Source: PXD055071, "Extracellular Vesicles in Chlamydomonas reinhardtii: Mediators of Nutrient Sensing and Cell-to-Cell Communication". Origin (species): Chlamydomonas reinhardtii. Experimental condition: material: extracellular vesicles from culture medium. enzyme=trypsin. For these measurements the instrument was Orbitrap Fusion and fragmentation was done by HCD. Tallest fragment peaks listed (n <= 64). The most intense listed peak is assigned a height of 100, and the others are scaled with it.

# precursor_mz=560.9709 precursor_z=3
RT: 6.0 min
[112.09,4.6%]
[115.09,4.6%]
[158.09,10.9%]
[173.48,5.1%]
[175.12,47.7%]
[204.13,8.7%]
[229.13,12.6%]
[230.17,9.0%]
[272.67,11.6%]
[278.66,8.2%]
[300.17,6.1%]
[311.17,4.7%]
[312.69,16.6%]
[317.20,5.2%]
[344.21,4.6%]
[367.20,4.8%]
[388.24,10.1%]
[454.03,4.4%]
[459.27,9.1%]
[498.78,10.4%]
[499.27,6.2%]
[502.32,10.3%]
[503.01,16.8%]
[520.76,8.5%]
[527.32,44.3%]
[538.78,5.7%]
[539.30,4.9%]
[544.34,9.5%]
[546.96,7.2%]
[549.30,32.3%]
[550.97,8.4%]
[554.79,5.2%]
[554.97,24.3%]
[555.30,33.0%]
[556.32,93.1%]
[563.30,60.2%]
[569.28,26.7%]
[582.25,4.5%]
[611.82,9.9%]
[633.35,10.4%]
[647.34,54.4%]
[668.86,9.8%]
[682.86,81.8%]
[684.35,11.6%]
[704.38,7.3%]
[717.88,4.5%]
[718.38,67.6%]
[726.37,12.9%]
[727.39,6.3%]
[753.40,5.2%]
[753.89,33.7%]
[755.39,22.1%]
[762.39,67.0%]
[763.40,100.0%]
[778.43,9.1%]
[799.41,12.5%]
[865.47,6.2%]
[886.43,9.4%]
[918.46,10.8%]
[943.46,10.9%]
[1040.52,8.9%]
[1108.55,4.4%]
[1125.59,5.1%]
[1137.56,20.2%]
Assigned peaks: y1+ +R = 175.12, y5+ = 459.27, y6+ +P = 556.32, y6++ = 278.66, y8+ +NE = 799.41, y9+ +S = 886.43, y10+ +G = 943.46, y11+ +P = 1040.52, y11++ = 520.76, y12+ +P = 1137.56, y12++ = 569.28, b2+ +[TMT6plex]-SA = 388.24, b3+ +R = 544.34, b3++ = 272.67, b8++ = 498.78, b9+ +E = 1125.59, b9++ = 563.30, b10++ +P = 611.82, b11++ +A = 647.34, b12++ +A = 682.86, b13++ +A = 718.38, b14++ +A = 753.89, y1-NH3+ = 158.09, y2-NH3+ = 229.13, y3-NH3+ = 300.17, y6-NH3+ = 539.30, b3-NH3+ = 527.32, b4-NH3++ = 312.69, b7-NH3+ = 865.47, b9-NH3+ = 1108.55, precursor-H2O+++ = 554.97, precursor-NH3+++ = 555.30, PAAA internal = 311.17, PPGSNE internal = 582.25, immonium R-NH3 = 112.09, cleaved tag = 230.17
Possible peptides:
1. [TMT6plex]-SARPPGSNEPAAAAR - 0.99
Theoretical neutral mass: 1679.8906 Da
Explained intensity: 66%
Bond coverage: 13 of 14
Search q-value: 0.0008
Species: Chlamydomonas reinhardtii
Observed mass: 1679.891 Da
Stretches of unproven order: S1-A2